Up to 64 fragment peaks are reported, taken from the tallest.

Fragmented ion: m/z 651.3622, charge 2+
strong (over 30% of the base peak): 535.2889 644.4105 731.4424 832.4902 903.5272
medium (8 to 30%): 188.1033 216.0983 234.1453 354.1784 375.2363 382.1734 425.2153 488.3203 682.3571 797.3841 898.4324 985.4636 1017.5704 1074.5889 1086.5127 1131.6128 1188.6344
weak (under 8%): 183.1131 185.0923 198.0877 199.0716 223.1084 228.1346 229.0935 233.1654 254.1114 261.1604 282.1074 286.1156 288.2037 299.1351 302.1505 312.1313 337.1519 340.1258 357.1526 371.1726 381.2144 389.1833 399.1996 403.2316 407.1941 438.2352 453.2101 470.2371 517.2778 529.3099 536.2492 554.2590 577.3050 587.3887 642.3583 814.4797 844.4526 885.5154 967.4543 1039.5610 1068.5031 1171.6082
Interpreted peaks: b3 at 228.1346; int(GGN) at 229.0935; int(GGGN) at 286.1156; y2 at 288.2037; y3 at 375.2363; b5-NH3 at 382.1734; b5 at 399.1996; b6-NH3 at 453.2101; b6 at 470.2371; y4 at 488.3203; b7-NH3 at 554.2590; y5 at 587.3887; parent-H2O^2 at 642.3583; y6 at 644.4105; y7 at 731.4424; b10-NH3 at 797.3841; y8-H2O at 814.4797; y8 at 832.4902; y9-H2O at 885.5154; y9 at 903.5272; y10 at 1017.5704; y11 at 1074.5889; y12 at 1131.6128; y13-NH3 at 1171.6082; y13 at 1188.6344
Leading candidate: LGGGNATSGVISLR (prob. 99%)
Mods: none
Chemical formula: C54H96N18O19
Monoisotopic mass: 1300.7099 Da
Mass error: -0.1 ppm
Share of listed intensity explained: 57%
Bonds covered: 12 of 13
Protein match: Midasin (MDN1, Q12019)
Protein positions: 1602-1615
Stretches of unproven order: L13-R14

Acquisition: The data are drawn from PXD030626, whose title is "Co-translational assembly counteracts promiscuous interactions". Taxonomy: Saccharomyces cerevisiae. Recorded for this sample: material: affinity pull-down eluate. The peptides come from proteins digested with trypsin. Instrument = Orbitrap Fusion Lumos. Fragments with a clear isotope pattern were recalculated as singly charged ions.